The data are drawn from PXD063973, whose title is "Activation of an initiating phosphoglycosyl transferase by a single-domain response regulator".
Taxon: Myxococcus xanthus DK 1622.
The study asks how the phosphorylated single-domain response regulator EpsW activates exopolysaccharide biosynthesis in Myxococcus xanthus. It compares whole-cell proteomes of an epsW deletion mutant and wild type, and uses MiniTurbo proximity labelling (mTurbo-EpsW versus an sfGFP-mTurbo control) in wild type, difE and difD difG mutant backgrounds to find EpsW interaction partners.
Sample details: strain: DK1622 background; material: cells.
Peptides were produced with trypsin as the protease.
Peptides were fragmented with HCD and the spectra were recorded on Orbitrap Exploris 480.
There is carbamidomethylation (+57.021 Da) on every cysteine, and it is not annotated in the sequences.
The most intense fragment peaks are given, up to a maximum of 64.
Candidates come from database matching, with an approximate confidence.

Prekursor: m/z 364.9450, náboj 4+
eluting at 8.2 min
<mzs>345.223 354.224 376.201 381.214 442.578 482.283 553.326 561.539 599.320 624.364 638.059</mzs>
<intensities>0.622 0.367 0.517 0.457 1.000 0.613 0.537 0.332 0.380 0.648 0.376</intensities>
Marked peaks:
y12 3+ 442.578
y6 624.364
y3 345.223
y4 482.283
y5 553.326
y10 3+ 376.201
y7 2+ 381.214
y11 2+ 599.320
Match: MKAHVEHAAHVAR
Estimated probability: 99%
Elemental formula: C62H101N23O16S
Calculated monoisotopic mass: 1455.7517 Da
Precursor mass error: -0.6 ppm
Cleavages seen: 8 of 12
From protein: Cys/Met metabolism PLP-dependent enzyme (MXAN_1955, Q1DAY0)
Protein positions: 259-271
Taxon: Myxococcus xanthus